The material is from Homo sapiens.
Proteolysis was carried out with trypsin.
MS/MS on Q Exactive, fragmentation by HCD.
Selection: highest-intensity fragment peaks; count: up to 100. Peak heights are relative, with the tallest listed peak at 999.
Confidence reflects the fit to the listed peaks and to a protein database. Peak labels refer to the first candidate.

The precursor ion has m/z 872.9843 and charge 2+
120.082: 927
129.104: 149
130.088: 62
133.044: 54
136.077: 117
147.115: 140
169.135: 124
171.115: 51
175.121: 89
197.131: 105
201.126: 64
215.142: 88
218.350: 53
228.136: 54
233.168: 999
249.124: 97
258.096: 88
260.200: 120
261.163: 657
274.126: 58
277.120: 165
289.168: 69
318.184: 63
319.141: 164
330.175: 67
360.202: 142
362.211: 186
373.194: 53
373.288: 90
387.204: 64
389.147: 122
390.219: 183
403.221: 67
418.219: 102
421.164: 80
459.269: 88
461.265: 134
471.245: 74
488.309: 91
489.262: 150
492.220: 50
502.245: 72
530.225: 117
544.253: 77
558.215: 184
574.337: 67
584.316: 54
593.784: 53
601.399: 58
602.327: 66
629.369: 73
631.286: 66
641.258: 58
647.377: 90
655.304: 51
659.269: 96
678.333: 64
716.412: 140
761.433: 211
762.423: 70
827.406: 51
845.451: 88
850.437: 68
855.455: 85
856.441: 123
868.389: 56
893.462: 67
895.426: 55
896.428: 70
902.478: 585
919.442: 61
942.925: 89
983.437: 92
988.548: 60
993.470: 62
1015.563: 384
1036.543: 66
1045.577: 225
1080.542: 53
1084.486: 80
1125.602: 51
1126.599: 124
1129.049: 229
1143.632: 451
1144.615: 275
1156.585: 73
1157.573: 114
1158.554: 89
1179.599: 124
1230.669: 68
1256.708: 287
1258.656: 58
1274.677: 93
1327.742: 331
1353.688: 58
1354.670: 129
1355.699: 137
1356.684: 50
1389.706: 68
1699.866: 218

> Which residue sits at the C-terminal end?
Residue: arginine (R).

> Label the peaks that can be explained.
* 175.121 = y1
* 289.168 = y3
* 360.202 = y4
* 459.269 = y5
* 629.369 = y7
* 716.412 = y8
* 845.451 = y9
* 902.478 = y10
* 1015.563 = y11
* 1143.632 = y12
* 1256.708 = y13
* 1327.742 = y14
* 319.141 = b4
* 418.219 = b5
* 602.327 = b7
* 1125.602 = y12-H2O
* 1126.599 = y12-NH3
* 471.245 = b6-H2O
* 584.316 = b7-H2O
* 1156.585 = b13-NH3
* 390.219 = a5
* 574.337 = a7
* 228.136 = internal-GVA
* 120.082 = immonium F

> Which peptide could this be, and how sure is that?
GGFGVAIQLGESGLVAGGR
ID confidence: 99%